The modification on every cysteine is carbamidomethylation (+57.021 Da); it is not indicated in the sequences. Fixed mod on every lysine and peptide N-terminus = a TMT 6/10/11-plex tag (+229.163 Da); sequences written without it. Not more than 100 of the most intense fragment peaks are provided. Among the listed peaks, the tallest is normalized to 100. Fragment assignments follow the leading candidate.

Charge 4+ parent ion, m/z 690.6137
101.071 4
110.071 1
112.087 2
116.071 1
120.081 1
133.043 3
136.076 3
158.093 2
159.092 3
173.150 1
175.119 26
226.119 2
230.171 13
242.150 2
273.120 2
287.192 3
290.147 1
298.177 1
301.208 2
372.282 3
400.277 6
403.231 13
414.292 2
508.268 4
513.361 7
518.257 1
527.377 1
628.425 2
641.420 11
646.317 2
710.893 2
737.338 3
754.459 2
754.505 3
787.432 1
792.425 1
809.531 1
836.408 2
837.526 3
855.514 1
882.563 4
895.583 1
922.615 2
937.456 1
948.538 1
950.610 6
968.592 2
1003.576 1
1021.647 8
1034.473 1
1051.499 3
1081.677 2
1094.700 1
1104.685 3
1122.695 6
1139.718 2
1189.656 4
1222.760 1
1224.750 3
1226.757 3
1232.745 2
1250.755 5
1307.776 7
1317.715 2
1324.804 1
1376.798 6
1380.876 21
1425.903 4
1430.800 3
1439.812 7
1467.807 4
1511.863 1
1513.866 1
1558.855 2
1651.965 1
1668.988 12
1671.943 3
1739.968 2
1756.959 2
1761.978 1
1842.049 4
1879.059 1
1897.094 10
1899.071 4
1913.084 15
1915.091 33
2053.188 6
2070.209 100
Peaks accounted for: y1 at 175.119; y3 at 508.268; y5 at 737.338; y6 at 836.408; y7 at 937.456; y8 at 1051.499; b3 at 837.526; b4 at 950.610; b5 at 1021.647; b6 at 1122.695; b7 at 1250.755; b8 at 1307.776; b9 at 1467.807; y1-NH3 at 158.093; y8-NH3 at 1034.473; b6-H2O at 1104.685; b7-H2O at 1232.745; a3 at 809.531; a4 at 922.615; a6 at 1094.700; a7 at 1222.760; a9 at 1439.812; imm Q at 101.071; imm R-NH3 at 112.087; imm F at 120.081; imm C(cam) at 133.043; imm Y at 136.076; imm W at 159.092; whole tag at 230.171
Assignment: KSYIATQGCLQNTVNDFWR, probability 99%
Mods: only the fixed ones; Molecular formula: C117[13C]8H193N31[15N]2O35S; Monoisotopic mass: 2758.4267 Da; Share of listed intensity explained: 28%; Source protein: Tyrosine-protein phosphatase non-receptor type 11 (PTPN11, Q06124); Residues: 325-343; Taxon: Homo sapiens; Precursor neutral mass: 2758.426 Da

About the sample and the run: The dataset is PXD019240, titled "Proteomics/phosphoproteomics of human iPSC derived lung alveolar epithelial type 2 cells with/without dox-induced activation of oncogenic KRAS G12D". The sample was obtained from Homo sapiens. enzyme=trypsin. The spectra were recorded on Q Exactive HF-X. Fragment peaks have been charge-reduced to 1+ wherever their charge could be determined.